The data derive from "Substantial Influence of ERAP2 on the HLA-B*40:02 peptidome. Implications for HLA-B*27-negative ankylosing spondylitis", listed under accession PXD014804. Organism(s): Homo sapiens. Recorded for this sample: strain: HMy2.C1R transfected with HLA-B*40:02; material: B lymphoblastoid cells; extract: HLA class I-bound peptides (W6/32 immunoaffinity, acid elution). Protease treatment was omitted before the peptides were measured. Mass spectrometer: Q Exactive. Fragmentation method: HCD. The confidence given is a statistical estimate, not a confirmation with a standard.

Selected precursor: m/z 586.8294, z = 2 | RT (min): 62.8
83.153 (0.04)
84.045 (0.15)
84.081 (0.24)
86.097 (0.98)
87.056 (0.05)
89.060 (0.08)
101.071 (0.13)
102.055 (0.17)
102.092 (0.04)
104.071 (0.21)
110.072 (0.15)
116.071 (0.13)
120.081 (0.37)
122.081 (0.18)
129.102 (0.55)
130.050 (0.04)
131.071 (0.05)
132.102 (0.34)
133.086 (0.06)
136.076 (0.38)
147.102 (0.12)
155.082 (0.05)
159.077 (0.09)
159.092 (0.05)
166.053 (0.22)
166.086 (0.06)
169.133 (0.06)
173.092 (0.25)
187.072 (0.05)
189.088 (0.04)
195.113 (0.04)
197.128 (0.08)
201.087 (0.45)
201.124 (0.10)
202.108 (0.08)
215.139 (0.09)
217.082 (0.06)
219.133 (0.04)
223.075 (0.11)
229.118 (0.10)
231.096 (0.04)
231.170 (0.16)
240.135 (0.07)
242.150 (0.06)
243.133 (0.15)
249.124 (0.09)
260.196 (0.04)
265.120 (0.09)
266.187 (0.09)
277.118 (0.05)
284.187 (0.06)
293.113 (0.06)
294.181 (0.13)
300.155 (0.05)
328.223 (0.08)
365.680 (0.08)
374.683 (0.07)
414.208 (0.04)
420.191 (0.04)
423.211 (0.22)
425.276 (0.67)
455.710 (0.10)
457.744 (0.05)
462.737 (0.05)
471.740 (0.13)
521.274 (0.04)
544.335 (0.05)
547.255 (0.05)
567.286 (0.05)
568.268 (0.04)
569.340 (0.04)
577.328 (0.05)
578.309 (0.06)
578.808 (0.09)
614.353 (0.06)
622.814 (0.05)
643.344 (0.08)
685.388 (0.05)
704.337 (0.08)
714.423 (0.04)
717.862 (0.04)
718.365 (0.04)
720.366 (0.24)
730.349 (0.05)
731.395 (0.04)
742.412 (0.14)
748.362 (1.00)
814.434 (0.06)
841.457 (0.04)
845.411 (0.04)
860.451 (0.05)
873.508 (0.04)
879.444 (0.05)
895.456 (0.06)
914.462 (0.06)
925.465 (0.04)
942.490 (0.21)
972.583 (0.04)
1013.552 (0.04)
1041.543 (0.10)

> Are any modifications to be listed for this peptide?
No modifications to list.

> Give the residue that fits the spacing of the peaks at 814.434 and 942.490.
The separation is 128.056, consistent with glutamine (Q) at residue mass 128.059.

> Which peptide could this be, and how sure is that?
AEVSKVAEQVL (confidence 99%)

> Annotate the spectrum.
E-H2O immonium = 84.045; K-NH3 immonium = 84.081; L/I immonium = 86.097; Q immonium = 101.071; E immonium = 102.055; y1 = 132.102; a2 = 173.092; b2 = 201.087; y2 = 231.170; b3 = 300.155; b9-H2O^2 = 462.737; b9^2 = 471.740; b10^2 = 521.274; precursor-NH3^2 = 578.309; b6 = 614.353; b7 = 685.388; b8 = 814.434; y8 = 873.508; b9-NH3 = 925.465; b9 = 942.490; y9 = 972.583; b10 = 1041.543

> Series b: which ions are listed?
b2, b3, b6, b7, b8, b9 and b10.

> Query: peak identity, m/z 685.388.
Peak m/z 685.388 -> b7: the first 7 residues (AEVSKVA), charge 1+.

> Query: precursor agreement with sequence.
By calculation the m/z is 586.8297, which means an error of -0.5 ppm.